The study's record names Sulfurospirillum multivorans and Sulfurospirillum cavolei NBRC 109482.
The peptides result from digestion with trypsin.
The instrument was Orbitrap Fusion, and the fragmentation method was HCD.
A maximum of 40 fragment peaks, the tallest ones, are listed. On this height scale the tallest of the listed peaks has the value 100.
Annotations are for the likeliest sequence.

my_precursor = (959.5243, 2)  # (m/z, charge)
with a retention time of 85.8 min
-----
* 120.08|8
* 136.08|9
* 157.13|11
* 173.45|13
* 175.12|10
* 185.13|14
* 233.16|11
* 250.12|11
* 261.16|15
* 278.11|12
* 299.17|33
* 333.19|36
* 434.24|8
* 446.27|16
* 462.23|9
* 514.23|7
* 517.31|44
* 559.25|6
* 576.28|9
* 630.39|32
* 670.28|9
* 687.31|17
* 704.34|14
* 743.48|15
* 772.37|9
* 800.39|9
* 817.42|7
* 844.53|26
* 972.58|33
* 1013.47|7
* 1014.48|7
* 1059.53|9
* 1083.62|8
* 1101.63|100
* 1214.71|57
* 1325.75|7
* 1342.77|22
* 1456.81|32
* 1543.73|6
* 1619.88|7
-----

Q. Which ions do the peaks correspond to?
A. {"immonium Y": 136.08, "a2+": 157.13, "y1+": 175.12, "b2+": 185.13, "internal-NY-CO": 250.12, "internal-NY": 278.11, "b3+": 299.17, "y3+": 333.19, "a4+": 434.24, "y4+": 446.27, "b4+": 462.23, "y5+": 517.31, "b5-NH3+": 559.25, "b5+": 576.28, "y6+": 630.39, "b6-NH3+": 687.31, "b6+": 704.34, "y7+": 743.48, "b7-NH3+": 800.39, "b7+": 817.42, "y8+": 844.53, "y9+": 972.58, "y10-H2O+": 1083.62, "y10+": 1101.63, "y11+": 1214.71, "y12-NH3+": 1325.75, "y12+": 1342.77, "y13+": 1456.81, "y14+": 1619.88}

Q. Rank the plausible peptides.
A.
  ALNYNQIEQTIIALSAR [very strong, 99%]